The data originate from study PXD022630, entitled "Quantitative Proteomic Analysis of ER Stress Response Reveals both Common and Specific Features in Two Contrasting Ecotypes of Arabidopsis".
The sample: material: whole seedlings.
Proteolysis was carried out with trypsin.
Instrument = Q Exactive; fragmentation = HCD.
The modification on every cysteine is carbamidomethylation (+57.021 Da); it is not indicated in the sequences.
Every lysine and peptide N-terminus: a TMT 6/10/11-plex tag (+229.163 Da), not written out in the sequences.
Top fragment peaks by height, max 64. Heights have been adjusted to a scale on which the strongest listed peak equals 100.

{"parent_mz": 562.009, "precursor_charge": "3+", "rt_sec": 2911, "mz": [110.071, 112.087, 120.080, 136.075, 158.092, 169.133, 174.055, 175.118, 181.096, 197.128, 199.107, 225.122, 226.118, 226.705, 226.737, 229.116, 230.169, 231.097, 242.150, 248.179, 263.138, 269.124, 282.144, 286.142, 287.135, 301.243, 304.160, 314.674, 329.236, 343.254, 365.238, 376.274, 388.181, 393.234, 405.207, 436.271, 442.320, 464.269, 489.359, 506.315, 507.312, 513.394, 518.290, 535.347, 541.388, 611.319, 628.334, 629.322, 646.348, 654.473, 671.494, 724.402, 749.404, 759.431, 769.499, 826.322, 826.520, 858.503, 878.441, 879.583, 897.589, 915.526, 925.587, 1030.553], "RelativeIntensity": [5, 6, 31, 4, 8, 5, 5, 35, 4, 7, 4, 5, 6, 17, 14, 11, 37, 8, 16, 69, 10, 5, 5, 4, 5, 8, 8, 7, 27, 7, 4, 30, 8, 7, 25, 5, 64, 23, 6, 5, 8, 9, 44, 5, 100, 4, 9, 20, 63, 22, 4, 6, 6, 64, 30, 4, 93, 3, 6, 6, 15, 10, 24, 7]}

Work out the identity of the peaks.
175.118,y(1)
304.160,y(2)
405.207,y(3)
518.290,y(4)
646.348,y(5)
759.431,y(6)
858.503,y(7)
915.526,y(8)
1030.553,y(9)
329.236,b(1)
442.320,b(2)
541.388,b(3)
654.473,b(4)
769.499,b(5)
826.520,b(6)
925.587,b(7)
158.092,y(1)-NH3
287.135,y(2)-NH3
388.181,y(3)-NH3
628.334,y(5)-H2O
629.322,y(5)-NH3
314.674,y(5)-H2O++
301.243,a(1)
513.394,a(3)
897.589,a(7)
229.116,LD internal
231.097,TE internal
242.150,IQ internal
286.142,LDG internal
112.087,imm R-NH3
230.169,cleaved tag

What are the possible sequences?
VLVLDGVIQLTER
How sure: confident

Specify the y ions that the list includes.
y1, y2, y3, y4, y5, y6, y7, y8 and y9.

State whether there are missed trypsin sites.
No missed cleavages.